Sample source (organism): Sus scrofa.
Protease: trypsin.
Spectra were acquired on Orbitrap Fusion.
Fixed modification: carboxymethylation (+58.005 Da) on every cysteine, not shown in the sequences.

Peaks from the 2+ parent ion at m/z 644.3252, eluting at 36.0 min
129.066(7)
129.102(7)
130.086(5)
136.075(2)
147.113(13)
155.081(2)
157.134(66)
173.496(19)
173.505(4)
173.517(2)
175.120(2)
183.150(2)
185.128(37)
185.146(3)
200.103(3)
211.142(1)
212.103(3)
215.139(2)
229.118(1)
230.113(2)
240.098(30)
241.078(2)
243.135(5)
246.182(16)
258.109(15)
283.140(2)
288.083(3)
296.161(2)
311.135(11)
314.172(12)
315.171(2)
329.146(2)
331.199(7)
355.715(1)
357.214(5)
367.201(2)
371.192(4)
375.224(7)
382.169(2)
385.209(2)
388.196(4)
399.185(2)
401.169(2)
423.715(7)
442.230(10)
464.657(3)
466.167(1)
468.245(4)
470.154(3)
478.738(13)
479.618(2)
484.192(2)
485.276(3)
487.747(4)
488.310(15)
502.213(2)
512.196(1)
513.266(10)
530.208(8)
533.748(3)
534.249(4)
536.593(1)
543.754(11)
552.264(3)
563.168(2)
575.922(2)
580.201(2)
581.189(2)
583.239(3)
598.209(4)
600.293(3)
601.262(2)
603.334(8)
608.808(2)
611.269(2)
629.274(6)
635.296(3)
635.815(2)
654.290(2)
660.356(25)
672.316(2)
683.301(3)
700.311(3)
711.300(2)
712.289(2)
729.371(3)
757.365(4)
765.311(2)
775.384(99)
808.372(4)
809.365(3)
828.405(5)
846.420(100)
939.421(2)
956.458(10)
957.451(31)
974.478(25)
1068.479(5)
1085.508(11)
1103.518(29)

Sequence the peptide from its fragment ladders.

The precursor has m/z 644.3252 and charge 2+, which gives a neutral mass of 1286.636 Da.

y ions in order from the C-terminus, measured from water plus a proton (19.018):
y1 147.113: +128.095 = K
y2 246.182: +99.069 = V
y3 375.224: +129.042 = E
y4 488.310: +113.086 = L/I
y5 603.334: +115.024 = D
y6 660.356: +57.022 = G
y7 775.384: +115.028 = perhaps D
y8 846.420: +71.036 = A
y9 974.478: +128.058 = Q
y10 1103.518: +129.040 = E
What remains between the final y ion and the whole peptide (MH+)? 184.13 = tentatively A + L/I, order unknown

b ladder as read from the N-terminus, with a proton (1.007) as the base:
b2 185.128: +184.121 = tentatively A + L/I, order unknown
b3 314.172: +129.044 = E
b4 442.230: +128.058 = Q
b5 513.266: +71.036 = A

Combined: <184.121>EQA<115.028>GDLEVK. These steps give only the mass of each gap. Each L may be isoleucine.

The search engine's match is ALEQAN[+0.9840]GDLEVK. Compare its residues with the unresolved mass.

The gap of 184.121 is AL, calculated 184.121.
The gap of 115.028 is N[+0.9840], calculated 115.027.
Calculated mass 1286.635 Da; observed 1286.636 Da.

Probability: 0.99
Ion assignments:
129.102 → y1-H2O
130.086 → y1-NH3
147.113 → y1
157.134 → a2
185.128 → b2
200.103 → internal QA
215.139 → internal LE-CO
229.118 → internal DL
230.113 → internal EQ-CO
240.098 → internal EQ-H2O
243.135 → internal LE
246.182 → y2
258.109 → internal EQ
288.083 → internal N[+0.9840]GD
296.161 → b3-H2O
311.135 → internal EQA-H2O
314.172 → b3
329.146 → internal EQA
357.214 → y3-H2O
371.192 → internal LEQ
375.224 → y3
388.196 → y7 2+
401.169 → internal N[+0.9840]GDL
423.715 → y8 2+
442.230 → b4
478.738 → y9-H2O 2+
487.747 → y9 2+
488.310 → y4
513.266 → b5
543.754 → y10-NH3 2+
552.264 → y10 2+
600.293 → y11-NH3 2+
603.334 → y5
608.808 → y11 2+
611.269 → b6-NH3
635.815 → precursor-NH3 2+
660.356 → y6
775.384 → y7
828.405 → y8-H2O
846.420 → y8
957.451 → y9-NH3
974.478 → y9
1085.508 → y10-H2O
1103.518 → y10